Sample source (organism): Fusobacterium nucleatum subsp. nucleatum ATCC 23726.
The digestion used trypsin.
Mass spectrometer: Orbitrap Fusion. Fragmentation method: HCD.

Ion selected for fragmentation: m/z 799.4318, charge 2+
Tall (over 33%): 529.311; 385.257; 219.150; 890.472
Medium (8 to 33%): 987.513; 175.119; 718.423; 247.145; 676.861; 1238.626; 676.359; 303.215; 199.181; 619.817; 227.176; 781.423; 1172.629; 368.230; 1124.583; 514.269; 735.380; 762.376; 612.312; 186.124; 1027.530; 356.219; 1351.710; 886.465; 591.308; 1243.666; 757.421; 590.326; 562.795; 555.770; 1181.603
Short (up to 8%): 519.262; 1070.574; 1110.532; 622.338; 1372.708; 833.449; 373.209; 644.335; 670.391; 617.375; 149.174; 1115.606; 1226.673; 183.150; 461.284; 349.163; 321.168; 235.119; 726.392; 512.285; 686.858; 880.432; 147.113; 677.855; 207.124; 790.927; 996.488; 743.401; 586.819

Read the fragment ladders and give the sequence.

Precursor at m/z 799.4318 and 2+, hence neutral mass 1596.849 Da.

Reading the y ions from the C-terminus, with water plus a proton (19.018) as the start:
y1 147.113: +128.095 = K
y2 303.215: +156.102 = R
y4 461.284: +158.069 = possibly A + S, or G + T (order not shown)
y ion 617.375: +156.091 = possibly R, or G + V (order not shown)
y ion 718.423: +101.048 = T
y ion 833.449: +115.026 = D
y ion 890.472: +57.023 = G
y ion 1027.530: +137.058 = H
y ion 1124.583: +97.053 = P
y ion 1181.603: +57.020 = G
y ion 1351.710: +170.107 = possibly A + V, or G + L/I (order not shown)
The whole peptide (MH+) lies 246.15 above the last y ion, matching possibly F + V (order not shown)

b series, read from the N-terminus, starting from a proton (1.007):
b2 247.145: +246.138 = possibly F + V (order not shown)
b ion 880.432: +633.287 = a gap, left open
b ion 1238.626: +358.194 = a gap, left open
From the end of the b ladder to the whole peptide (MH+, less water): 341.22 = a gap, left open

Between the cleavages of b 1238.626 and y 461.284, by the precursor mass: 101.05 = T
Between the cleavages of b 1238.626 and y 303.215, by the precursor mass: 57.02 = G

Result: [246.138][170.107]GPHGDT[156.091]TGRK, incomplete where a mass is shown.

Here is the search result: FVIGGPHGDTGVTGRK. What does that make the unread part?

FV weighs 246.137, for the gap of 246.138.
IG weighs 170.106, for the gap of 170.107.
GV weighs 156.090, for the gap of 156.091.
The whole peptide comes to 1596.837 Da, against 1596.849 measured.

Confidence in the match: 0.90
Fragment annotation:
  147.113 y1
  219.150 a2
  247.145 b2
  303.215 y2
  349.163 internal-GGPH
  461.284 y4
  514.269 y10²⁺
  562.795 y11²⁺
  591.308 y12²⁺
  617.375 y6
  619.817 b13²⁺
  676.359 y14²⁺
  676.861 y14²⁺ iso1
  718.423 y7
  833.449 y8
  880.432 b9
  890.472 y9
  1027.530 y10
  1124.583 y11
  1181.603 y12
  1238.626 b13
  1351.710 y14